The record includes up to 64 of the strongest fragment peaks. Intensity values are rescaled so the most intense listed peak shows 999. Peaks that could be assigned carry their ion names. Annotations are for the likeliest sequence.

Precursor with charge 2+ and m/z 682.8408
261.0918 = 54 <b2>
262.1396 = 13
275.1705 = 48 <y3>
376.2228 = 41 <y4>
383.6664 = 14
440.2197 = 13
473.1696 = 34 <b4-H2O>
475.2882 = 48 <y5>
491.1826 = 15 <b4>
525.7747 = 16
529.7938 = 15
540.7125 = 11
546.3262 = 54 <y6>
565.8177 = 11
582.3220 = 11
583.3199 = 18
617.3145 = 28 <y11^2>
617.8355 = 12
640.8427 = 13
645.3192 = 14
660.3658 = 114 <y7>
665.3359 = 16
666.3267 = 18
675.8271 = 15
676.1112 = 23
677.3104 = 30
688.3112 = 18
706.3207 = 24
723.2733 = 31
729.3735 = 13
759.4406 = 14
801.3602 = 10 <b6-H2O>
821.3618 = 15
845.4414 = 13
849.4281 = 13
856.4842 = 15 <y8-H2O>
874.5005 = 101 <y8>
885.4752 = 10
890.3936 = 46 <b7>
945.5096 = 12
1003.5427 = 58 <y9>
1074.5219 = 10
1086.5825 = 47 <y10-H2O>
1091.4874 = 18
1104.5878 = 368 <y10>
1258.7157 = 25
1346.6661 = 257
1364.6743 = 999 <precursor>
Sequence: METEK(+86.04)NAVTGAK
Match confidence: 90%
Elemental formula: C56H97N15O22S
Explained intensity: 74%
Bonds covered: 9 of 11
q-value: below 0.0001
Protein's organism: Mus musculus

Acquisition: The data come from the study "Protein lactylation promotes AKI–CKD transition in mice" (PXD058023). The sample under study is from Mus musculus. Experimental condition: material: kidney. Protein digestion was performed with trypsin. These spectra were measured on timsTOF Pro. Note that fragments of known charge are reported as if singly charged.